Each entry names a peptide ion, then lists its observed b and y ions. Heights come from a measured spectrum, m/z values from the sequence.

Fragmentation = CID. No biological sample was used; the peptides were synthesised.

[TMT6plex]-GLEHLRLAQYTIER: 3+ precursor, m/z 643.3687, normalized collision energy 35
287.192 : 0.03 [b1+]
304.162 : 0.02 [y2+]
333.692 : 0.12 [b4++]
390.234 : 0.04 [b5++]
400.276 : 0.07 [b2+]
417.246 : 0.02 [y3+]
468.285 : 0.14 [b6++]
518.293 : 0.05 [y4+]
524.827 : 0.03 [b7++]
529.318 : 0.34 [b3+]
560.345 : 0.08 [b8++]
575.322 : 0.05 [y9++]
624.375 : 0.20 [b9++]
631.864 : 0.15 [y10++]
666.377 : 0.11 [b4+]
681.357 : 0.07 [y5+]
700.394 : 0.68 [y11++]
705.906 : 0.12 [b10++]
756.430 : 0.16 [b11++]
764.915 : 0.03 [y12++]
779.461 : 0.03 [b5+]
809.415 : 0.08 [y6+]
812.972 : 0.17 [b12++]
821.457 : 0.05 [y13++]
877.494 : 1.00 [b13++]
880.452 : 0.10 [y7+]
993.536 : 0.12 [y8+]

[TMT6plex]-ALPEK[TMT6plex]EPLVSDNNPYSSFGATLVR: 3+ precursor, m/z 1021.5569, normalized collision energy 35
301.207 : 0.14 [b1+]
387.271 : 0.02 [y3+]
414.291 : 0.28 [b2+]
488.319 : 0.05 [y4+]
499.326 : 0.07 [b5++]
550.790 : 0.02 [y10++]
559.356 : 0.02 [y5+]
563.847 : 0.47 [b6++]
599.317 : 0.09 [y11++]
612.374 : 0.09 [b7++]
616.378 : 0.16 [y6+]
640.387 : 0.07 [b4+]
656.338 : 0.05 [y12++]
668.916 : 0.47 [b8++]
713.360 : 0.07 [y13++]
718.450 : 0.74 [b9++]
761.966 : 0.09 [b10++]
763.446 : 0.16 [y7+]
770.873 : 0.09 [y14++]
814.389 : 0.05 [y15++]
819.479 : 0.81 [b11++]
850.478 : 0.19 [y8+]
863.923 : 0.05 [y16++]
876.501 : 0.23 [b12++]
933.522 : 1.00 [b13++]
937.510 : 0.19 [y9+]
968.992 : 0.14 [y18++]
982.049 : 0.14 [b14++]
997.645 : 0.07 [b5+]
1033.513 : 0.07 [y19++]
1063.580 : 0.16 [b15++]
1100.573 : 0.12 [y10+]
1107.096 : 0.09 [b16++]
1126.687 : 0.28 [b6+]
1150.612 : 0.05 [b17++]
1197.626 : 0.67 [y11+]
1212.142 : 0.07 [y20++]
1224.147 : 0.12 [b18++]
1252.657 : 0.09 [b19++]
1276.663 : 0.05 [y21++]
1311.669 : 0.23 [y12+]
1325.190 : 0.86 [y22++]
1336.824 : 0.02 [b8+]
1338.700 : 0.09 [b21++]
1381.732 : 0.14 [y23++]
1395.242 : 0.14 [b22++]
1425.712 : 0.44 [y13+]
1435.892 : 0.07 [b9+]
1444.776 : 0.30 [b23++]
1540.739 : 0.07 [y14+]
1627.771 : 0.19 [y15+]
1726.839 : 0.05 [y16+]
1866.037 : 0.05 [b13+]
1936.976 : 0.09 [y18+]

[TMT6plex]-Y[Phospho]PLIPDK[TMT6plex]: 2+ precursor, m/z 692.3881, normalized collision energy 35
376.276 : 0.68 [y1+]
456.292 : 0.01 [y6++]
473.200 : 0.50 [b1+]
491.303 : 0.03 [y2+]
570.253 : 0.04 [b2+]
588.355 : 1.00 [y3+]
683.337 : 0.18 [b3+]
701.440 : 0.06 [y4+]
796.421 : 0.75 [b4+]
814.524 : 0.01 [y5+]
893.474 : 0.04 [b5+]
911.576 : 0.53 [y6+]
1008.500 : 0.51 [b6+]